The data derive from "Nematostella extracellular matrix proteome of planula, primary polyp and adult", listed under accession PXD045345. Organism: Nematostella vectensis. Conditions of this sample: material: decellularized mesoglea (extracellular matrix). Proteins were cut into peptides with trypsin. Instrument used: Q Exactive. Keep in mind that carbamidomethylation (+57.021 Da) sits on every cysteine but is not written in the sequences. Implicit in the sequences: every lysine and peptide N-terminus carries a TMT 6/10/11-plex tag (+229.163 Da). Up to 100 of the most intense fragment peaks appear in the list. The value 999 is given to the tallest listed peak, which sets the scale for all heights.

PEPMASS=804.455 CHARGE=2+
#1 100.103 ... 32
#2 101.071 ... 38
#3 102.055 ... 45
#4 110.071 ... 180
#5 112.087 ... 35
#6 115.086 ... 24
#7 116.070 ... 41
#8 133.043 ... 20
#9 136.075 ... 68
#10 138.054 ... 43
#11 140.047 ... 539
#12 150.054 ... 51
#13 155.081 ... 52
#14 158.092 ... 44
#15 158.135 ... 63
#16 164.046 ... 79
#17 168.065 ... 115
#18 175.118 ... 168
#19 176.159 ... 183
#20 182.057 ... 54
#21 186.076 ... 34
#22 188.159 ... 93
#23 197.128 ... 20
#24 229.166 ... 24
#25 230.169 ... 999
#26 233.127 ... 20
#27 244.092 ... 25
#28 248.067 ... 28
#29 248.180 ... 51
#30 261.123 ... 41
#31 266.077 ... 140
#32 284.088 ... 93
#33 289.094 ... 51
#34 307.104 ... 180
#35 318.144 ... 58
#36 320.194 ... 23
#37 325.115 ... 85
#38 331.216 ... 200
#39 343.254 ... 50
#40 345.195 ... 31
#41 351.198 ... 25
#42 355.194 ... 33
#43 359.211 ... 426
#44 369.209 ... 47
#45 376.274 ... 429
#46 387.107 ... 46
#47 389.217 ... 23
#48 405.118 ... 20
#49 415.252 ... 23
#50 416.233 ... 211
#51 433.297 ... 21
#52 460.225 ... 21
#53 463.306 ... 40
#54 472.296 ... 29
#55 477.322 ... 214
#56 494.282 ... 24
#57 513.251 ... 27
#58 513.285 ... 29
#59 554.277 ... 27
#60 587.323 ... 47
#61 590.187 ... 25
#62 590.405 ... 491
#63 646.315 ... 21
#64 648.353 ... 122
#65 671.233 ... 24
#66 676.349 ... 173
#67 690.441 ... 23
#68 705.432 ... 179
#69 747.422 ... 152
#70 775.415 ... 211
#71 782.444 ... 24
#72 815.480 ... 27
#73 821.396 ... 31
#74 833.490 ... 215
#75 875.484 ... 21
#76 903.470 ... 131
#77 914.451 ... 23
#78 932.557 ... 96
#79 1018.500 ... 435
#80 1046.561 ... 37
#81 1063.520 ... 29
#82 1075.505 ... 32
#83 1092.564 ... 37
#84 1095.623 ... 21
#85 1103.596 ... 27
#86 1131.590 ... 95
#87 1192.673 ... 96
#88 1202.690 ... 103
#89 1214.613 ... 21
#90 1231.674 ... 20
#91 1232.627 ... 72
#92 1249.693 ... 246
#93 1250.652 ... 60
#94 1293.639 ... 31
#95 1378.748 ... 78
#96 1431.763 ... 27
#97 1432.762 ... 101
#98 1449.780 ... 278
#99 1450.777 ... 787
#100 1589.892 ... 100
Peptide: EGPYVQDLTK
Estimated probability: 0.99
Mods: only the fixed ones
Formula: C67[13C]8H120N14[15N]2O22
Share of listed intensity explained: 52%
Cleavages seen: 9 of 9
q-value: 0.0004
Order not fixed by the main ion series: none
Explained peaks: cleaved tag (230.169), y3 (590.405), b7 (1018.500), y1 (376.274), b1 (359.211), y9 (1249.693), y5 (833.490), y2 (477.322), b2 (416.233), b5 (775.415), a1 (331.216), y4 (705.432), b4 (676.349), a5 (747.422), b6 (903.470), a4 (648.353), y6 (932.557), y8 (1192.673), b8 (1131.590), b9 (1232.627), Imm-Y (136.075), GPY internal (318.144), Imm-E (102.055), Imm-Q (101.071), b3 (513.285), a8 (1103.596), y5-H2O (815.480), y7 (1095.623), b9-H2O (1214.613), a6 (875.484), y9-H2O (1231.674)